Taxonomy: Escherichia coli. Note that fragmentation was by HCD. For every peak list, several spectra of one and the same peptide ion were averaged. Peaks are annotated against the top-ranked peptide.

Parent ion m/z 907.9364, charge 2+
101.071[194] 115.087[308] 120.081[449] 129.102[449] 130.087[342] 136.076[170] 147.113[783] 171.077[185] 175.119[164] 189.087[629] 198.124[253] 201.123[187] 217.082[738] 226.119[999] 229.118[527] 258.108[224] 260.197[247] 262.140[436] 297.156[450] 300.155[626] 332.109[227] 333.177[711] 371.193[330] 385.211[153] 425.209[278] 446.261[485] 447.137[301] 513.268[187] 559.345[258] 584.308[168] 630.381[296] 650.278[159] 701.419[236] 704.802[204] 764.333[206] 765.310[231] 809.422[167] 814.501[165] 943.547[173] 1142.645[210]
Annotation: 147.113 y1 +K; 262.140 y2 +D; 333.177 y3 +A; 446.261 y4 +I; 559.345 y5 +L; 630.381 y6 +A; 701.419 y7 +A; 814.501 y8 +L; 943.547 y9 +E; 1142.645 y11 +AQ; 217.082 b2 +SE; 332.109 b3 +D; 447.137 b4 +D; 129.102 y1-H2O; 130.087 y1-NH3; 189.087 a2; 258.108 int(QE); 300.155 int(IAD); 371.193 int(QEL); 385.211 int(ELAA); 101.071 Imm-Q
Peptide: SEDDPQ[Deamidated]AQELAALIADK (very likely, 95%)
Explained intensity: 59%
Order not shown by the fragments: S1-E2, P5-Q6, A7-Q8